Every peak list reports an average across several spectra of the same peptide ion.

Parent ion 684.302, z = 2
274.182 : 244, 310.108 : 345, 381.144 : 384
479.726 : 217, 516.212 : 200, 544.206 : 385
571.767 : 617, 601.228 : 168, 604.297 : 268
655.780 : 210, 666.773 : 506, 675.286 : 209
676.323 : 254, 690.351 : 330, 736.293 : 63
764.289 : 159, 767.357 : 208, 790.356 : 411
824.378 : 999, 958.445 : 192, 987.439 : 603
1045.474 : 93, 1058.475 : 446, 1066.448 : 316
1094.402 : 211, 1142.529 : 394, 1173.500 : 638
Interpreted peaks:
274.182 y2 +VR
604.297 y5 +SQD
767.357 y6 +Y
824.378 y7 +G
987.439 y8 +Y
1058.475 y9 +A
1173.500 y10 +D
655.780 y11++ +H
310.108 b3 +GHD
381.144 b4 +A
544.206 b5 +Y
601.228 b6 +G
764.289 b7 +Y
1094.402 b10 +SQD
516.212 a5
736.293 a7
675.286 prec-H2O++
Suggested sequence: GHDAYGYSQDVR [very high]
Molecular formula: C58H82N18O21
Residues the ladder does not order: S8-D10, V11-R12

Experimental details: Source species: Zea mays. Spectra were acquired by CID fragmentation.